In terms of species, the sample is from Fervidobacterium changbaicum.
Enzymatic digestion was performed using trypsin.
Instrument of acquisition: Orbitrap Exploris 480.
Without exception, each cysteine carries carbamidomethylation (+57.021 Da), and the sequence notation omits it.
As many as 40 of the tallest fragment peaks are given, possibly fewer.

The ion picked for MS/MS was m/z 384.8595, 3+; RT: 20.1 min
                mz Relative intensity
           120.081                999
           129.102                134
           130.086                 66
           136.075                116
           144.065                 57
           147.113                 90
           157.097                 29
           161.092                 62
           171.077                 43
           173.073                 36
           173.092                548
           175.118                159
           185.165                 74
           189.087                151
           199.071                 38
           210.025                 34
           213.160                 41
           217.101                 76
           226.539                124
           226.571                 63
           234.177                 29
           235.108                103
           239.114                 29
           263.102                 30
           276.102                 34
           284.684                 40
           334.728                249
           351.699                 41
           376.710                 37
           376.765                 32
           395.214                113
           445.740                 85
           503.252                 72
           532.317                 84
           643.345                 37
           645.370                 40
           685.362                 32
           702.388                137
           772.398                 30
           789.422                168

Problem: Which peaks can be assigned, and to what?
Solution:
147.113 → y1 +K
645.370 → y5
702.388 → y6 +G
351.699 → y6++
789.422 → y7 +S
395.214 → y7++
445.740 → y8++ +T
503.252 → y9++ +D
263.102 → b2 +FD
129.102 → y1-H2O
130.086 → y1-NH3
685.362 → y6-NH3
772.398 → y7-NH3
235.108 → a2
161.092 → TS-CO internal
171.077 → TS-H2O internal
189.087 → TS internal
120.081 → immonium F

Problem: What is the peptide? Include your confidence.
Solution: FDTSGNLRDK, probability 99%

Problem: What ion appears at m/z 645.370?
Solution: The m/z 645.370 peak is y5, meaning the last 5 residues (NLRDK), charge 1+.

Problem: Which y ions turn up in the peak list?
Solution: y1, y5, y6, y7, y8 and y9.

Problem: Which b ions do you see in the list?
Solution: b2.

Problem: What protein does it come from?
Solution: nicotinate phosphoribosyltransferase (CBS1_02950, A0ABX5QU74), residues 315 to 324.